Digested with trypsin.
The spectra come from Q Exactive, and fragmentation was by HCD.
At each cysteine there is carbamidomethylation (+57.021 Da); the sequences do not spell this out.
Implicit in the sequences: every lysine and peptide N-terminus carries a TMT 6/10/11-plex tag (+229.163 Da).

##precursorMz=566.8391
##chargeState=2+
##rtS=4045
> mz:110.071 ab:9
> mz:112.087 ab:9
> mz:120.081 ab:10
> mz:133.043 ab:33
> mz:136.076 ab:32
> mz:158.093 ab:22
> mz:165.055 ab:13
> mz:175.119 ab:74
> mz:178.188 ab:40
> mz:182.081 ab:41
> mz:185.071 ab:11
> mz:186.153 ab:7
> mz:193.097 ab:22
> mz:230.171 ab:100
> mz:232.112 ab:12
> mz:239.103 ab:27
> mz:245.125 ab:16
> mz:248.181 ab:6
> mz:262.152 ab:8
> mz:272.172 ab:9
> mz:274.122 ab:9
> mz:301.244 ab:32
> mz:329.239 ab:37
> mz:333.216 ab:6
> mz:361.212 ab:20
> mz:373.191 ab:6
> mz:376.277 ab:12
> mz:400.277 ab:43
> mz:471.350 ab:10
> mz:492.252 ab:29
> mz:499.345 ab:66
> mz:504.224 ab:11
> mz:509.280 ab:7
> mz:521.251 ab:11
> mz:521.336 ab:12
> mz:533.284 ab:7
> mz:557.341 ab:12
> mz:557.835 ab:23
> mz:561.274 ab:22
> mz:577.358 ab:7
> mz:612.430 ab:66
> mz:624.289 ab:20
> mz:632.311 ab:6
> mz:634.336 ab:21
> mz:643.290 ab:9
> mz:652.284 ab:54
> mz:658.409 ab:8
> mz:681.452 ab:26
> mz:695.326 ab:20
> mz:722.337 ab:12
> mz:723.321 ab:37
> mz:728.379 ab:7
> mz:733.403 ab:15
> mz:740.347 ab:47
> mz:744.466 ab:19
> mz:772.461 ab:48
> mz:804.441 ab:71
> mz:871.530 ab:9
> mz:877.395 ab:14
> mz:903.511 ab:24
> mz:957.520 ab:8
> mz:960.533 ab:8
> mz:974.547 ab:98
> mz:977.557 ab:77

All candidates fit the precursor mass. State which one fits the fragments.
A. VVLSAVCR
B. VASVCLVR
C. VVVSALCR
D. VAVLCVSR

The answer is D.

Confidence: high, 99%
What each peak is: [(175.119, "y1"), (262.152, "y2"), (521.251, "y4"), (634.336, "y5"), (733.403, "y6"), (804.441, "y7"), (329.239, "b1"), (400.277, "b2"), (499.345, "b3"), (612.430, "b4"), (772.461, "b5"), (871.530, "b6"), (158.093, "y1-NH3"), (245.125, "y2-NH3"), (504.224, "y4-NH3"), (301.244, "a1"), (471.350, "a3"), (744.466, "a5"), (557.835, "parent-H2O²⁺"), (373.191, "int(VLC)"), (112.087, "imm R-NH3"), (133.043, "imm C(cam)"), (230.171, "cleaved tag")]